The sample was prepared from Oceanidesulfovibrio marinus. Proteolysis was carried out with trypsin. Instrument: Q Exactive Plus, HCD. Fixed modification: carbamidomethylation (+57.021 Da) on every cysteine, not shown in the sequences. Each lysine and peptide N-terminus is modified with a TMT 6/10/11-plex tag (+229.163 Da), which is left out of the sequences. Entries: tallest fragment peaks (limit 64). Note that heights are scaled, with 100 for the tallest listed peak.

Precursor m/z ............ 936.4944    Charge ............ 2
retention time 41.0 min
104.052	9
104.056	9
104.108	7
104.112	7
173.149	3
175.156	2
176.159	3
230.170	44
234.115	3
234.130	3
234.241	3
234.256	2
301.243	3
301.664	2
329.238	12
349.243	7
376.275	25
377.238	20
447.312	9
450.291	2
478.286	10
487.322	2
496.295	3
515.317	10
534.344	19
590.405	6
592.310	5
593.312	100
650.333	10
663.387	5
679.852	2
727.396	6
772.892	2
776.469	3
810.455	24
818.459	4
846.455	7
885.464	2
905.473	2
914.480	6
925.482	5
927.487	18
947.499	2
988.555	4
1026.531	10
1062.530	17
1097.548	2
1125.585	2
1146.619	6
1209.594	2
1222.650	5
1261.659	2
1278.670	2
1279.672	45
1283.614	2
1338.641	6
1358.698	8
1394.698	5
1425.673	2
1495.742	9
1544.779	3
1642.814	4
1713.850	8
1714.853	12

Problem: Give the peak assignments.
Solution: 593.31 b3, 1279.67 y10, 230.17 cleaved tag, 376.28 y1, 810.46 y5, 377.24 b1, 534.34 y3, 927.49 prec-H2O 2+, 1062.53 b8, 650.33 b4, 1026.53 y7, 478.29 b2, 447.31 y2, 1495.74 y12, 846.46 b6, 349.24 a1, 1338.64 b10, 1222.65 y9, 925.48 y6, 663.39 y4, 1394.70 y11, 818.46 a6, 1425.67 b11, 947.50 b7, 1261.66 y10-H2O, 1209.59 b9, 450.29 a2

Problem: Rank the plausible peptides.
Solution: FTDGPVTDFESAK (secure, 99%)